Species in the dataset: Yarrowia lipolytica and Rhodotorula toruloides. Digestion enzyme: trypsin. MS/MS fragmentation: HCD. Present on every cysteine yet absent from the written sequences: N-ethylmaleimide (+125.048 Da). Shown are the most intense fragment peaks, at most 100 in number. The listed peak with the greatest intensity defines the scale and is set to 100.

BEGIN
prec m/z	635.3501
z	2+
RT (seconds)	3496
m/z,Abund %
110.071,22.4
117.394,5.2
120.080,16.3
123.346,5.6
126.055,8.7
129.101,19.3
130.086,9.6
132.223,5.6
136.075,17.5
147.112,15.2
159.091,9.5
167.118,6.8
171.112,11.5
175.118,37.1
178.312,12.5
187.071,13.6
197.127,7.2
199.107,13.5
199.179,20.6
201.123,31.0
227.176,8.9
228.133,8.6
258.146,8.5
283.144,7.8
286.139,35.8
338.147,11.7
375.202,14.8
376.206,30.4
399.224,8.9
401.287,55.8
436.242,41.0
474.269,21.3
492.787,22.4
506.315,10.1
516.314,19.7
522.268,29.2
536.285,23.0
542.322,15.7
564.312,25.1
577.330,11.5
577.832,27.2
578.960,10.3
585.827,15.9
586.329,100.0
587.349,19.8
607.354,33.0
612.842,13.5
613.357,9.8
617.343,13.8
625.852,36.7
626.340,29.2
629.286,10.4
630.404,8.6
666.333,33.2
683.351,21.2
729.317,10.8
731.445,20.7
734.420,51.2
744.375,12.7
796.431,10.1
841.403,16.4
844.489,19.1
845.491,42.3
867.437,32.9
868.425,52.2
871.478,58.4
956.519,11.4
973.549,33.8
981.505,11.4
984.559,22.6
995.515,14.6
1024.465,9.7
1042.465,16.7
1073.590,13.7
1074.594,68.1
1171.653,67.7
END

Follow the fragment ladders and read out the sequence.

The precursor at m/z 635.3501 with charge 2+ has a neutral mass of 1268.686 Da.

The y ions, taken from the C-terminus, build up from water plus a proton (19.018):
y1 147.112: +128.094 = K
y? 474.269: +327.157 = unidentified residues
y? 587.349: +113.080 = L/I
y? 734.420: +147.071 = F
y? 871.478: +137.058 = H
y? 984.559: +113.081 = L/I
The gap from the last y ion to the whole peptide (MH+) is 285.13, which corresponds to a gap (could be E + R, or V + W, in either order)

Series: b; read from: N-terminus; start: a proton (1.007):
b? 187.071: +186.064 = a gap (could be W, or A + D, or E + G, in either order)
b? 286.139: +99.068 = V
b? 399.224: +113.085 = L/I
b? 536.285: +137.061 = H
b? 683.351: +147.066 = F
b? 796.431: +113.080 = L/I
b? 995.515: +199.084 = a gap (could be A + Q, in either order)
Step from the final b ion to the whole peptide (MH+ - H2O): 256.17 = a gap (could be K + Q, in either order)

Between the cleavages of b 995.515 and y 147.112, by the precursor mass: 128.07 = Q

Result: [186.064]VLHFL[199.084]QK, incomplete where a mass is shown. L = Leu or Ile.

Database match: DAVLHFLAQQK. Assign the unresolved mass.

DA weighs 186.064, for the gap of 186.064.
AQ weighs 199.096, for the gap of 199.084.
Total: 1268.688 Da calculated, 1268.686 Da from the precursor.

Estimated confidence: almost certain
Annotated peaks: 110.071 immonium H, 120.080 immonium F, 129.101 y1-H2O, 130.086 y1-NH3, 147.112 y1, 187.071 b2, 258.146 a3, 286.139 b3, 399.224 b4, 436.242 y7 2+, 474.269 y4, 492.787 y8 2+, 536.285 b5, 542.322 y9 2+, 577.832 y10 2+, 587.349 y5, 626.340 p-H2O 2+, 683.351 b6, 734.420 y6, 796.431 b7, 871.478 y7, 984.559 y8, 995.515 b9